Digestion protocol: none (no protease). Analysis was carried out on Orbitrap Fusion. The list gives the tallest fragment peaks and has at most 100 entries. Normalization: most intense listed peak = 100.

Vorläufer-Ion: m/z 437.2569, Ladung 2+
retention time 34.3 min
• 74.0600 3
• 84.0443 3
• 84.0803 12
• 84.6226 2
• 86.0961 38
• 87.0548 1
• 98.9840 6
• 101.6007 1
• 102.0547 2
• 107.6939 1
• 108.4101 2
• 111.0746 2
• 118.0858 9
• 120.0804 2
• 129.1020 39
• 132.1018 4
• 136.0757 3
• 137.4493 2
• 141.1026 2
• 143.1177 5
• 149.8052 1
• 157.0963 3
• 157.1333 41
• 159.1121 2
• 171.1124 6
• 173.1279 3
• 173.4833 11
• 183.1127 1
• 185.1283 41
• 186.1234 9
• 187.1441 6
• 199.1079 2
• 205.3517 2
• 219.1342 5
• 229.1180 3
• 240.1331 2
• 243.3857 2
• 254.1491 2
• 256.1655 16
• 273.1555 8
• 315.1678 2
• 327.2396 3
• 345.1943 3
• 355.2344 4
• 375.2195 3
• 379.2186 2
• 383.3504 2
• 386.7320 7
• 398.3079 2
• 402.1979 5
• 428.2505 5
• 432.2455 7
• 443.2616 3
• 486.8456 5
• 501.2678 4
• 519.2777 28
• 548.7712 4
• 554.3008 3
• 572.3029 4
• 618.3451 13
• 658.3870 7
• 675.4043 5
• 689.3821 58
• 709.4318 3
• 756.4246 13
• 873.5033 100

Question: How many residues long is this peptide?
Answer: A total of 9 residues.

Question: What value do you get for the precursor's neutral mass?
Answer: The m/z less the proton mass (1.00728), all multiplied by 2, is 872.499 Da.

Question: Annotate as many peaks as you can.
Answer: 84.0443 imm(E-18), 84.0803 imm(K-17), 86.0961 imm(L/I), 102.0547 imm(E), 118.0858 y(1), 143.1177 internal-AV-28, 157.1333 a(2), 171.1124 internal-AV, 185.1283 b(2), 186.1234 internal-GK, 229.1180 y(2)-18, 256.1655 b(3), 273.1555 internal-SGK, 315.1678 internal-GKE, 327.2396 a(4), 345.1943 y(7)^2+, 355.2344 b(4), 375.2195 y(3), 402.1979 internal-SGKE, 428.2505 precursor-18^2+, 432.2455 y(4), 501.2678 y(5)-18, 519.2777 y(5), 618.3451 y(6), 689.3821 y(7), 756.4246 b(8), 873.5033 precursor

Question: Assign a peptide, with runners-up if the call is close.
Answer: ALAVSGKEV
Confidence: firm, 99%

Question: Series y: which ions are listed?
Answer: y1, y3, y4, y5, y6 and y7.

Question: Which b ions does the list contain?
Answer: b2, b3, b4 and b8.

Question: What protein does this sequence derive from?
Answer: Mediator of RNA polymerase II transcription subunit 23 (MED23, Q9ULK4), residues 1114 to 1122.

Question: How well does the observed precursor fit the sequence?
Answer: The m/z should be 437.2556 in theory, so the error is +2.9 ppm.